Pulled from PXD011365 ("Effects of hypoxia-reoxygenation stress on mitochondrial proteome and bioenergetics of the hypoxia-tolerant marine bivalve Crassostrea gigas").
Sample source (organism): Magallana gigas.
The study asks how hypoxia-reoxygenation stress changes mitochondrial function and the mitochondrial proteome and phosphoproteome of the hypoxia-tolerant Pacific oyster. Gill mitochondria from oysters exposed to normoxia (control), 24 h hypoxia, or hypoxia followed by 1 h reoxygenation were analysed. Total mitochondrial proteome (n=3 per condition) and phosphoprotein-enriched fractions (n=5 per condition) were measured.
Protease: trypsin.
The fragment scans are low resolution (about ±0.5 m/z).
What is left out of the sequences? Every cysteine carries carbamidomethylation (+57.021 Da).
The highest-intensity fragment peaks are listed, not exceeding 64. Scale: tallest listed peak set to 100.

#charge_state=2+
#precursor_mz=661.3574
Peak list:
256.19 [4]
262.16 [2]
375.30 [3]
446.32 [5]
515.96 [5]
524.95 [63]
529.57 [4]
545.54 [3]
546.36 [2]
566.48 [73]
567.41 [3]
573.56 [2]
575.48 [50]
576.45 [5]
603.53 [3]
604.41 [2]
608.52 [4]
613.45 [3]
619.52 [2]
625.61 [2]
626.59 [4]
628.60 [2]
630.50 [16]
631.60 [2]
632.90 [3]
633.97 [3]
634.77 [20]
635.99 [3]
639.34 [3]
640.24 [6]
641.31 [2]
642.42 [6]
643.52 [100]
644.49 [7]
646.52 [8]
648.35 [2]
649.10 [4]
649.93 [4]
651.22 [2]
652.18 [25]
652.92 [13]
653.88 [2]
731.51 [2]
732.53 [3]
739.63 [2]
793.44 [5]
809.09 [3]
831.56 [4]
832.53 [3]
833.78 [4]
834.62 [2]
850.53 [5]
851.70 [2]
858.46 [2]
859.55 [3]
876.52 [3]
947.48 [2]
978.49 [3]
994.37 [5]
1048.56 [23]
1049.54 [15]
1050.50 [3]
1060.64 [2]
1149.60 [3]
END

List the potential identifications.
ATTPTGFTVALSR (confidence 0.99)

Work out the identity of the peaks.
262.16 -> y2 | 375.30 -> y3 | 446.32 -> y4 | 545.54 -> y5 | 646.52 -> y6 | 793.44 -> y7 | 850.53 -> y8 | 1048.56 -> y10 | 524.95 -> y10^2+ | 1149.60 -> y11 | 575.48 -> y11^2+ | 876.52 -> b9 | 947.48 -> b10 | 1060.64 -> b11 | 566.48 -> y11-H2O^2+ | 256.19 -> b3-H2O | 858.46 -> b9-H2O | 652.18 -> precursor-H2O^2+ | 851.70 -> y8 iso1 | 1049.54 -> y10 iso1

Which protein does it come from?
P-type domain-containing protein (A0A8W8P450), residues 149 to 161.

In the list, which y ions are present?
y2, y3, y4, y5, y6, y7, y8, y10 and y11.

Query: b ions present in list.
b9, b10 and b11.